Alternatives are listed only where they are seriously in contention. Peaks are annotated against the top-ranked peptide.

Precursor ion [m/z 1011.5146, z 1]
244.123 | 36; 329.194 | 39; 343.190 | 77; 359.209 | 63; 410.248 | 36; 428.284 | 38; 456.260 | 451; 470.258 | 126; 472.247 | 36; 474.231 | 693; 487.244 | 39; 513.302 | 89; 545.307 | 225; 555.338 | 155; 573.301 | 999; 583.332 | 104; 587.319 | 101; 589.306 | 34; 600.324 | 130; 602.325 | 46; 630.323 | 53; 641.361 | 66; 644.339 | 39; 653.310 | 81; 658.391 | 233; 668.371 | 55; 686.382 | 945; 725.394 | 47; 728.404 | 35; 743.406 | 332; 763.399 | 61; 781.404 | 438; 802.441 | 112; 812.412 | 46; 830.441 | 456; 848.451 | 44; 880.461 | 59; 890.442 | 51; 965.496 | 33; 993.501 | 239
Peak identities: 653.31 y6 | 781.40 y7 +K | 880.46 y8 +V | 359.21 b3 +MVK | 474.23 b4 +D | 573.30 b5 +V | 686.38 b6 +I | 743.41 b7 +G | 830.44 b8 +S | 763.40 y7-H2O | 668.37 b6-H2O | 725.39 b7-H2O | 545.31 a5 | 658.39 a6 | 802.44 a8 | 993.50 precursor-H2O | 244.12 int. KD | 343.19 int. VKD
Proposed sequence: MVKDVIGSY
ID confidence: 0.99
Mods: none; Elemental formula: C45H74N10O14S; Calculated monoisotopic mass: 1010.5107 Da; Mass error: -3.3 ppm; Matched intensity: 74%; Backbone bonds with an ion: 8 of 8; Protein match: Necdin (NDN, Q99608); Location: 124-132; Taxon: Homo sapiens; Order not shown by the fragments: none

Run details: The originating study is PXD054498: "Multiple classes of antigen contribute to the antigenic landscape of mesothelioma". Biological source: Homo sapiens. Experimental condition: material: pleural effusion cells; clinical group: epithelioid malignant pleural mesothelioma; extract: HLA class I peptides (W6/32 immunoprecipitation). The peptides were not produced by a protease digestion step. Run on Bruker Daltonics timsTOF series.